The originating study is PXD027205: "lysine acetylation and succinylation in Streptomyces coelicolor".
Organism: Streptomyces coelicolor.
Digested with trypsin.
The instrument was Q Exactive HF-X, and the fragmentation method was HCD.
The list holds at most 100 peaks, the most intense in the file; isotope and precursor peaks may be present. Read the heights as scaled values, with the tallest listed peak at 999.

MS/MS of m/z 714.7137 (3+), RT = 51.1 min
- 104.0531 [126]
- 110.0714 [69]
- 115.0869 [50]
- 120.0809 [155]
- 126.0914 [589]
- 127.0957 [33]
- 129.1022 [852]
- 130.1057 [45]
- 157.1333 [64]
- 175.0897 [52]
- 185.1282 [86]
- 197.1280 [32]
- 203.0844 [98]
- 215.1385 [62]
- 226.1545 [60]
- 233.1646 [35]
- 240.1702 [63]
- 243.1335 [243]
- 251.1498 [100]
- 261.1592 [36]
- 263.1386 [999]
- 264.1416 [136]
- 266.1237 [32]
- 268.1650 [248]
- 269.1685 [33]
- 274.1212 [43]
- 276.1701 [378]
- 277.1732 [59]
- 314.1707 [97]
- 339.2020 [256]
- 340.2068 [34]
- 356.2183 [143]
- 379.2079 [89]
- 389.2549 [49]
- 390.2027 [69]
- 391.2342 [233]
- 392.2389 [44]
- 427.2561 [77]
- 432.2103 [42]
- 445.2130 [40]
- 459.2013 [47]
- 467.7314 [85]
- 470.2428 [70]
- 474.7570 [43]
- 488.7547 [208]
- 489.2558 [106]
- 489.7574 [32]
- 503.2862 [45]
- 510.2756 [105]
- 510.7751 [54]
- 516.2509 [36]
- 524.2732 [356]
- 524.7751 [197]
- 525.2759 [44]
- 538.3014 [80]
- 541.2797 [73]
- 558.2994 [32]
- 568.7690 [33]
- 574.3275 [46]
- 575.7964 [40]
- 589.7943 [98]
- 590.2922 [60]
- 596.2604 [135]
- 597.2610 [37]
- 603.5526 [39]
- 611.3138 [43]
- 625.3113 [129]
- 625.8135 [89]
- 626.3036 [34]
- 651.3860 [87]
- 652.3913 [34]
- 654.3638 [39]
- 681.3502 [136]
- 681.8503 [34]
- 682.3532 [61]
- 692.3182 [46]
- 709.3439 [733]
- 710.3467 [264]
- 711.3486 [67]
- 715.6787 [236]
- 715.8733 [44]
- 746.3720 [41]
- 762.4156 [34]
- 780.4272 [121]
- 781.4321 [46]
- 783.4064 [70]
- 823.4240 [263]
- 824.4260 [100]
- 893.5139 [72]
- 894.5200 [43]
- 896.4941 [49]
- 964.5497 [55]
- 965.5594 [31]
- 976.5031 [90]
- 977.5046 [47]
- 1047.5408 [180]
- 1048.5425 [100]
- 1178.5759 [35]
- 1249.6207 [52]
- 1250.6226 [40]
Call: LHQC[Carbamidomethyl]GLPK[Acetyl]AMALELFKPF [99%]
Elemental formula: C100H156N24O24S2
Calculated monoisotopic mass: 2141.1166 Da
Mass error: +1.3 ppm
Matched intensity: 79%
Backbone bonds with an ion: 13 of 17
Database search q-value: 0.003
From protein: DNA-directed RNA polymerase subunit beta' (rpoC, Q8CJT1)
Residues: 438-455
Measured neutral mass: 2141.119 Da
Cleavage: one end was not made by the enzyme
Residues the ladder does not order: L1-H2, C4-G5, P7-K8, P17-F18
Matched peaks: 104.05 is M immonium | 110.07 is H immonium | 120.08 is F immonium | 126.09 is K(ac)-NH3 immonium | 127.10 is K(ac)-NH3 immonium iso1 | 157.13 is int(AL-CO) | 175.09 is int(AM-CO) | 185.13 is int(AL) | 203.08 is int(AM) | 215.14 is int(LE-CO) | 226.15 is int(KP) | 233.16 is int(LF-CO) | 240.17 is int(PK[Acetyl]-CO) | 243.13 is int(LE) | 251.15 is b2 | 261.16 is int(LF) | 263.14 is y2 | 264.14 is y2 iso1 | 266.12 is int(HQ) | 268.17 is int(PK[Acetyl]) | 269.17 is int(PK[Acetyl]) iso1 | 274.12 is int(AMA) | 276.17 is int(FK) | 277.17 is int(FK) iso1 | 314.17 is int(ALE) | 339.20 is int(PK[Acetyl]A) | 340.21 is int(PK[Acetyl]A) iso1 | 356.22 is int(LEL) | 379.21 is b3 | 389.25 is int(LFK) | 390.20 is int(ELF) | 391.23 is y3 | 392.24 is y3 iso1 | 427.26 is int(ALEL) | 445.21 is int(MALE) | 459.20 is int(QC[Carbamidomethyl]GL) | 470.24 is int(PK[Acetyl]AM) | 488.75 is b8++ | 489.26 is b8++ iso1 | 489.76 is b8++ iso2 | 503.29 is int(LELF) | 524.27 is b9++ | 524.78 is b9++ iso1 | 525.28 is b9++ iso2 | 538.30 is y4 | 541.28 is int(PK[Acetyl]AMA) | 589.79 is b10++ | 590.29 is b10++ iso1 | 596.26 is b5 | 597.26 is b5 iso1 | 625.31 is b11++ | 625.81 is b11++ iso1 | 651.39 is y5 | 652.39 is y5 iso1 | 654.36 is int(PK[Acetyl]AMAL) | 681.35 is a6 | 682.35 is a6 iso1 | 692.32 is b6-NH3 | 709.34 is b6 | 710.35 is b6 iso1 | 711.35 is b6 iso2 | 746.37 is b13++ | 762.42 is y6-H2O | 780.43 is y6 | 781.43 is y6 iso1 | 893.51 is y7 | 894.52 is y7 iso1 | 964.55 is y8 | 965.56 is y8 iso1 | 976.50 is b8 | 977.50 is b8 iso1 | 1047.54 is b9 | 1048.54 is b9 iso1 | 1178.58 is b10 | 1249.62 is b11 | 1250.62 is b11 iso1